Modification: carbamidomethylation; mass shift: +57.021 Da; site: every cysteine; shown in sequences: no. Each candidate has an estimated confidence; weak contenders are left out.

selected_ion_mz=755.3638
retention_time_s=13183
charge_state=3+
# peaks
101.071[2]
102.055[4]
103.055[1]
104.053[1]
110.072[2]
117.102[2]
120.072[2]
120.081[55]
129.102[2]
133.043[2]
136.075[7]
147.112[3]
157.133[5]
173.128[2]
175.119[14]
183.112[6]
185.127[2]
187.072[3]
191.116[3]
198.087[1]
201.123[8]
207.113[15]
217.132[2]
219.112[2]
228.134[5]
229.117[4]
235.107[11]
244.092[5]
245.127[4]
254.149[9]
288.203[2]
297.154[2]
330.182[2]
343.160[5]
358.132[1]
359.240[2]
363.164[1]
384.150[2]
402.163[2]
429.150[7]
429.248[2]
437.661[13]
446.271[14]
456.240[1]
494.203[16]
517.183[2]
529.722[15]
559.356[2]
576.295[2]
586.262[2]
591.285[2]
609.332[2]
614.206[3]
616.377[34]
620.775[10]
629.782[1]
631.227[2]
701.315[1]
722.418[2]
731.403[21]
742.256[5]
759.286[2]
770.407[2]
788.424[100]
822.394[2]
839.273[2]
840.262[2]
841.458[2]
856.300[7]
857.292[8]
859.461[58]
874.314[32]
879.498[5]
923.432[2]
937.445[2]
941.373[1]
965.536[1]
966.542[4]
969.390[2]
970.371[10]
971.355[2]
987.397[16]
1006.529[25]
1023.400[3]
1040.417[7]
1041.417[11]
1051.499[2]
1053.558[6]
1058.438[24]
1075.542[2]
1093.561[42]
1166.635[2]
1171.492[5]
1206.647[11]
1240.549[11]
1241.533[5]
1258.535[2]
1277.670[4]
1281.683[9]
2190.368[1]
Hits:
  QSGEDNQDLAISFAGN[Deamidated]GLSALR | firm
Chemical formula: C94H150N28O37; Calculated mass: 2263.0717 Da; Precursor mass error: -0.9 ppm; Explained intensity: 79%; Bond coverage: 18 of 21; Protein: Defensin alpha 5 (DEFA5, Q01523); Location: 34-55; Protein's organism: Homo sapiens; Order not fixed by the main ion series: Q1-E4
Peak labels:
101.071,a(1)
102.055,imm(E)
120.081,imm(F)
157.133,internal LA-28
173.128,internal IS-28
175.119,y(1)
183.112,internal IS-18
185.127,internal LA
187.072,internal GE
191.116,internal FA-28
198.087,b(2)-18
201.123,internal IS
207.113,internal SF-28
219.112,internal FA
229.117,internal DL
235.107,internal SF
244.092,internal QD
245.127,a(3)
288.203,y(2)
343.160,internal GN[Deamidated]GL
358.132,internal DNQ
359.240,y(3)
363.164,internal SFAG
384.150,b(4)-18
402.163,b(4)
429.248,y(4)-17
446.271,y(4)
517.183,b(5)
559.356,y(5)
614.206,b(6)-17
616.377,y(6)
631.227,b(6)
731.403,y(7)
742.256,b(7)-17
759.286,b(7)
770.407,y(8)-18
788.424,y(8)
841.458,y(9)-18
856.300,b(8)-18
857.292,b(8)-17
859.461,y(9)
874.314,b(8)
969.390,b(9)-18
970.371,b(9)-17
987.397,b(9)
1006.529,y(10)
1040.417,b(10)-18
1041.417,b(10)-17
1058.438,b(10)
1075.542,y(11)-18
1093.561,y(11)
1206.647,y(12)
1240.549,b(12)-18
1241.533,b(12)-17
1277.670,y(13)

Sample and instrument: The origin of the sample is Homo sapiens. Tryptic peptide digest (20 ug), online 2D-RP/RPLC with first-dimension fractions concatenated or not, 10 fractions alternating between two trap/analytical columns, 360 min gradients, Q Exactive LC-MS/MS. Experimental condition: fraction: 06. Digestion was done with trypsin. The fragments were produced by HCD.